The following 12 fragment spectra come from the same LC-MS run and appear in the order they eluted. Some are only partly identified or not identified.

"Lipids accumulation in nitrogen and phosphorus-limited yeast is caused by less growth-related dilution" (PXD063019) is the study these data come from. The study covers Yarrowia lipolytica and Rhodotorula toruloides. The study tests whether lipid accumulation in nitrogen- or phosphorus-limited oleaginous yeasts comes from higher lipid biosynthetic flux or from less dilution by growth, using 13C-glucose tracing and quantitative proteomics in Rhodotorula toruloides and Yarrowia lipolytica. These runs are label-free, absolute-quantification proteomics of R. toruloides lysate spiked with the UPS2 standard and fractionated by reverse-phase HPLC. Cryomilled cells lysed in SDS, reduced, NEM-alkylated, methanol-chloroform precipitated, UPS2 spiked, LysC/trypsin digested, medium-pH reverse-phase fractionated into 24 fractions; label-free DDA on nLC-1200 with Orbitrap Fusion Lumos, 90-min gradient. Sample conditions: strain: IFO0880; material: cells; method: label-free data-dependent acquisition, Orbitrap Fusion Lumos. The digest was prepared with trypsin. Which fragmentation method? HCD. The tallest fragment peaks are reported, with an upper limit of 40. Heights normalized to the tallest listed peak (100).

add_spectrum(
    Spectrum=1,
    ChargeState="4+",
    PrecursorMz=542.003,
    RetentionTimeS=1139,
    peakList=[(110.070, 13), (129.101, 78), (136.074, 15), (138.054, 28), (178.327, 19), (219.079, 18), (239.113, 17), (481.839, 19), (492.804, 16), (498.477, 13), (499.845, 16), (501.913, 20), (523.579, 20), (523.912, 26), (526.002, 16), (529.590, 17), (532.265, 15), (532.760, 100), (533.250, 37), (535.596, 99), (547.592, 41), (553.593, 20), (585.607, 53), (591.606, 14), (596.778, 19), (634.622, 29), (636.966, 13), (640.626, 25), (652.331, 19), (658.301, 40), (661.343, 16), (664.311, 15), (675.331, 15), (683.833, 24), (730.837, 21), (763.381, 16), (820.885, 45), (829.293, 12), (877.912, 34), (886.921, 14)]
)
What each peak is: no ion series assigned
Leading candidate: no peptide assigned
Measured neutral mass: 2163.983 Da

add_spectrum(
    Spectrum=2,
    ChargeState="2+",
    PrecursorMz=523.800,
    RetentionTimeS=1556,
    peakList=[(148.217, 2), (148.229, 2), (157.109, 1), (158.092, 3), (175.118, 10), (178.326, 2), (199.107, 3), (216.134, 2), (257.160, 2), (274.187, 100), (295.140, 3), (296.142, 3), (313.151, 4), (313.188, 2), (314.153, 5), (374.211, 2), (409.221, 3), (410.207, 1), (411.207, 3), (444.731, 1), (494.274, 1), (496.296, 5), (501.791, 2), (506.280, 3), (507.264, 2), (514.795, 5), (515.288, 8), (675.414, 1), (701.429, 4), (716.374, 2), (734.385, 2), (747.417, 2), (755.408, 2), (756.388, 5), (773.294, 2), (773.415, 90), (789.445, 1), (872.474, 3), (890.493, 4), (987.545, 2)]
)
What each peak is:
* 175.118 = y1
* 274.187 = y2
* 789.445 = y7
* 890.493 = y8
* 773.415 = b7
* 872.474 = b8
* 157.109 = y1-H2O
* 158.092 = y1-NH3
* 257.160 = y2-NH3
* 755.408 = b7-H2O
* 756.388 = b7-NH3
* 514.795 = p-H2O^2
* 515.288 = p-NH3^2
Leading candidate: RTLVSTDVR 65%
Measured neutral mass: 1045.585 Da

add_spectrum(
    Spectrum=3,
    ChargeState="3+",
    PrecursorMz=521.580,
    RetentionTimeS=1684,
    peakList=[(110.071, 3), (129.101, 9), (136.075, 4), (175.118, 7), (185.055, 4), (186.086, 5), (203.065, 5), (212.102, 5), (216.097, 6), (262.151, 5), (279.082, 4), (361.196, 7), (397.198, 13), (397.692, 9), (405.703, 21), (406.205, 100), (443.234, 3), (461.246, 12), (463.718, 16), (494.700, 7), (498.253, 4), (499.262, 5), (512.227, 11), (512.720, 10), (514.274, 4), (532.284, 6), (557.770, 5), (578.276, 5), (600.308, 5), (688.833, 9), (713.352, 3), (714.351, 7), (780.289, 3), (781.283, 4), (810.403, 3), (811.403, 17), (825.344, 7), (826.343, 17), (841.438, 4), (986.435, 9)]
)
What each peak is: no ion series assigned
Leading candidate: no confident match
Measured neutral mass: 1561.718 Da

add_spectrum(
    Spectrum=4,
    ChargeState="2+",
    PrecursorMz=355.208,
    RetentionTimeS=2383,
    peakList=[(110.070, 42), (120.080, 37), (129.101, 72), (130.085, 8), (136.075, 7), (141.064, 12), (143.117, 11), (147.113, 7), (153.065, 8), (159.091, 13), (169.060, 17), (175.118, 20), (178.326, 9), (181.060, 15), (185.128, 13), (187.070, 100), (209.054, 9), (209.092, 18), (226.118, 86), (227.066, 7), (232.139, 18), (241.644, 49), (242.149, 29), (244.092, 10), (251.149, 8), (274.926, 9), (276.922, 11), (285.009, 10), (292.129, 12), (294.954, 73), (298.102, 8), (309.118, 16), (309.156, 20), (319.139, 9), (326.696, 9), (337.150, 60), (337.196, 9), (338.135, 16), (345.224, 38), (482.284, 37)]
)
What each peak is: no ion series assigned
Leading candidate: not identified
Measured neutral mass: 708.401 Da

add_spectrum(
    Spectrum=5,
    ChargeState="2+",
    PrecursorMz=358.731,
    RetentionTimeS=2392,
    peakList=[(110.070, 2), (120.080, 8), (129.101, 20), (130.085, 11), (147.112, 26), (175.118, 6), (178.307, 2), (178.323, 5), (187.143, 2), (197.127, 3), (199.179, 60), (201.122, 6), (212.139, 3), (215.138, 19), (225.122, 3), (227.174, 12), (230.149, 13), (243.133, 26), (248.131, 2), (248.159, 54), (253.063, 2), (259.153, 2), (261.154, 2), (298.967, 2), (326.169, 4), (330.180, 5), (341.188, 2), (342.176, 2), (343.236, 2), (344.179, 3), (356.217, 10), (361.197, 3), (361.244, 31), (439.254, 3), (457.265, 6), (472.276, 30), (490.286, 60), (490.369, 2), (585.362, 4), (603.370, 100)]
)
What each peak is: no ion series assigned
Leading candidate: unknown
Measured neutral mass: 715.447 Da

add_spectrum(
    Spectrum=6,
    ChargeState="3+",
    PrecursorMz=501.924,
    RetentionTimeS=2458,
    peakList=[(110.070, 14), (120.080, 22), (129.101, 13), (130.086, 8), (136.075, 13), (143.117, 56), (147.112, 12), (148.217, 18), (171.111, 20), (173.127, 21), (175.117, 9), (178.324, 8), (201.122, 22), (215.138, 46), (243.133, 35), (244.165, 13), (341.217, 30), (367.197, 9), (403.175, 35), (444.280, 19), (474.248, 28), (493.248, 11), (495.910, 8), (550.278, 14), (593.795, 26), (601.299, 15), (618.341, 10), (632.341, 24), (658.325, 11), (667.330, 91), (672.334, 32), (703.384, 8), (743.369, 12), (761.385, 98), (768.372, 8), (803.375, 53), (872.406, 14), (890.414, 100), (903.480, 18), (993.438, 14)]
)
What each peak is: no ion series assigned
Leading candidate: no confident match
Measured neutral mass: 1502.750 Da

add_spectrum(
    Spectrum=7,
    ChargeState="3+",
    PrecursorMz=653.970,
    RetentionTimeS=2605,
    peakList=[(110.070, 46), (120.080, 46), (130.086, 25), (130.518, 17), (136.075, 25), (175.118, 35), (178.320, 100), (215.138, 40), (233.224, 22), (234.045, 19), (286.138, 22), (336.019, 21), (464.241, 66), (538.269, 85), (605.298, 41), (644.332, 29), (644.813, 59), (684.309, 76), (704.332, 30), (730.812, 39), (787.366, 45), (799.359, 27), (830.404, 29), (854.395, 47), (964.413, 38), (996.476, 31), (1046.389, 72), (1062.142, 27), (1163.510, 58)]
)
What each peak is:
* 175.118 = y1
* 684.309 = y6
* 854.395 = y8
* 996.476 = y10
* 704.332 = b6
* 964.413 = b8
* 1163.510 = b11
* 110.070 = immonium H
* 120.080 = immonium F
Leading candidate: ARFEAEMEAAGIGADHER 90%
Measured neutral mass: 1958.888 Da | Order not shown by the fragments: A1-E6, M7-E8, G13-E17

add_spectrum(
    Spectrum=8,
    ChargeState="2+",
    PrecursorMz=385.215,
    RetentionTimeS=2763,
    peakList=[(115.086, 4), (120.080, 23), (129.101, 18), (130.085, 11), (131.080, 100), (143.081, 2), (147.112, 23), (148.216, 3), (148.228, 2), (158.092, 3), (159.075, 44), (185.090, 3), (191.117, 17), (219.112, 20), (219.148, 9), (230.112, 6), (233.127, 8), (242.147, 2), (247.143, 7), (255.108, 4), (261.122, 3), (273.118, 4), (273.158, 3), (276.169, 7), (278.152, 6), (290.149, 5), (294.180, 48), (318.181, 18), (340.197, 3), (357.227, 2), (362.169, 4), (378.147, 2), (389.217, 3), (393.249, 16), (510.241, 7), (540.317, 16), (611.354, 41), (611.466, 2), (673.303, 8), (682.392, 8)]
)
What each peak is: no ion series assigned
Leading candidate: unidentified
Measured neutral mass: 768.415 Da

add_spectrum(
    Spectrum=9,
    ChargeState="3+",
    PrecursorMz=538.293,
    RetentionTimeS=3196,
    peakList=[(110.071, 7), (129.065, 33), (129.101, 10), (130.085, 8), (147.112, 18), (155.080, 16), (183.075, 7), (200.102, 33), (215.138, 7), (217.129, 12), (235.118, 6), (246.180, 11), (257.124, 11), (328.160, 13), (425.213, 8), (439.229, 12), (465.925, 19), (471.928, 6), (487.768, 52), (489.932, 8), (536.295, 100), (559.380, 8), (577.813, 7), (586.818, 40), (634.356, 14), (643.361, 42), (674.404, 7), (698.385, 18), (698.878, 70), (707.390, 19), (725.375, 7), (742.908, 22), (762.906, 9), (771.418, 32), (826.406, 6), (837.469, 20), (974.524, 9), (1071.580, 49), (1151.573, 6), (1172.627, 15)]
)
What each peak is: no ion series assigned
Leading candidate: no confident match
Measured neutral mass: 1611.857 Da

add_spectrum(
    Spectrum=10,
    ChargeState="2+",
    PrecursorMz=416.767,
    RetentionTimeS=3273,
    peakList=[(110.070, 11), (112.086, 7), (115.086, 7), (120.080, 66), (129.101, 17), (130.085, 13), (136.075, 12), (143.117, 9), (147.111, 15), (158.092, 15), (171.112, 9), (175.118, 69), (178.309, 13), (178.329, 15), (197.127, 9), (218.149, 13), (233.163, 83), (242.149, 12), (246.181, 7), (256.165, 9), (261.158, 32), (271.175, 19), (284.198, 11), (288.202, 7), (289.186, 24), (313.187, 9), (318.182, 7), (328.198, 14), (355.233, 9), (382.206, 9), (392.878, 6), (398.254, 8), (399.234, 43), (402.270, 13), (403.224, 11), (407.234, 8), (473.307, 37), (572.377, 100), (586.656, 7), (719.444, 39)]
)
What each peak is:
* 147.111 = y1
* 218.149 = y2
* 289.186 = y3
* 402.270 = y4
* 473.307 = y5
* 572.377 = y6
* 719.444 = y7
* 261.158 = b2
* 129.101 = y1-H2O
* 130.085 = y1-NH3
* 271.175 = y3-H2O
* 233.163 = a2
* 143.117 = int. VA-CO
* 171.112 = int. VA
* 256.165 = int. AIA
* 284.198 = int. VAI
* 318.182 = int. FVA
* 355.233 = int. VAIA
* 120.080 = immonium F
Leading candidate: LFVAIAAK 99%
Measured neutral mass: 831.519 Da | Order not shown by the fragments: none

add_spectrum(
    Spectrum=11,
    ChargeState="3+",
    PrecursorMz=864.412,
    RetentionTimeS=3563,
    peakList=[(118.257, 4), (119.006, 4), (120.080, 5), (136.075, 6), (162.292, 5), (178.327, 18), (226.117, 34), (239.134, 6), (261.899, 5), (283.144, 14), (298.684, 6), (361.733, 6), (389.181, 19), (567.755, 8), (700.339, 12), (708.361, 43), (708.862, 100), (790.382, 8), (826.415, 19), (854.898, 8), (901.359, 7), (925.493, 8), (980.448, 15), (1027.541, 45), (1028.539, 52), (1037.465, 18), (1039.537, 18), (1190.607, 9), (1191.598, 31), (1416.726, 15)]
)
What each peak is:
* 826.415 = y9
* 925.493 = y10
* 1039.537 = y11
* 980.448 = b9
* 1037.465 = b10
* 567.755 = b11^2
Leading candidate: [Acetyl]-TQNGHTGLEGPMSSLNVNGGSAPAPR 60%
Measured neutral mass: 2590.214 Da

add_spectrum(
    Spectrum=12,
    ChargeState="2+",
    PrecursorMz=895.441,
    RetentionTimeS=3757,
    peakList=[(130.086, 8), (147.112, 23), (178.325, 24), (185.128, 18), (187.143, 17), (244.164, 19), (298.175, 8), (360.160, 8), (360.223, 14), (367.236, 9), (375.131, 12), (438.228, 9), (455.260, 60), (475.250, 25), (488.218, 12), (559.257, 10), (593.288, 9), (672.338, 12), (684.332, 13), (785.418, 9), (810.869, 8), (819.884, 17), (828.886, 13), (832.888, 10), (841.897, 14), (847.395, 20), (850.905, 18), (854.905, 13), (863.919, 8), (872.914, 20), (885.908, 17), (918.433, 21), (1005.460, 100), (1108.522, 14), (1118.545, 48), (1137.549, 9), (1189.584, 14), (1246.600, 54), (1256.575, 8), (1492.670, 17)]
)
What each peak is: no ion series assigned
Leading candidate: no confident match
Measured neutral mass: 1788.867 Da